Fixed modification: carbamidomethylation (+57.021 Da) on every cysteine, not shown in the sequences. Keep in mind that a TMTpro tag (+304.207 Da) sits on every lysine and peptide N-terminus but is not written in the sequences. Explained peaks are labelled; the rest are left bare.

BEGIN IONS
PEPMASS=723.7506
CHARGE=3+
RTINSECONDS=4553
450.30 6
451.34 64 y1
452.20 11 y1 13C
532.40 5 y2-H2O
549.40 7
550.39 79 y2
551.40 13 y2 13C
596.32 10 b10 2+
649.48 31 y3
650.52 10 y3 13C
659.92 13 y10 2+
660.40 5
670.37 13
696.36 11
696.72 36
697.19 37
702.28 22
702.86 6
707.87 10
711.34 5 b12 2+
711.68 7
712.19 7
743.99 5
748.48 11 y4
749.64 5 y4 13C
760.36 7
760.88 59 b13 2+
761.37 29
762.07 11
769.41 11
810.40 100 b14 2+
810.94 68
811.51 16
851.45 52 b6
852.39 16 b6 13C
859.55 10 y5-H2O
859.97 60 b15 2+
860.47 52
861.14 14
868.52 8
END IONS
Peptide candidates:
1. TSDSGVPSGVTEVVVK, 90%
Modified residues: only the fixed ones | Error: +5.3 ppm | Matched intensity: 59% | Backbone bonds with an ion: 6 of 15 | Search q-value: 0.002 | From protein: Clusterin (CLU, A0A5F7ZJ02) | Taxon: Macaca mulatta | Observed mass: 2168.230 Da

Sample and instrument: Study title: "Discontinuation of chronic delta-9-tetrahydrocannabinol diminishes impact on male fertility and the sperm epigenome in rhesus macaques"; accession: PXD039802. The sample under study is from Macaca mulatta. Adult male rhesus macaques consumed daily THC edibles with stepwise dose increases, then stopped THC; each animal served as its own control. Seminal fluid was sampled before THC, at moderate and heavy THC doses, and after discontinuation, and compared by TMT quantitative proteomics. Sample conditions: run type: fraction series; material: seminal fluid; mixed conditions: pre-THC, moderate THC, heavy THC and post-discontinuation samples plus pooled reference. Protein digestion was performed with trypsin. The peptides were measured on Orbitrap Fusion. The fragment scans are low resolution (about ±0.5 m/z).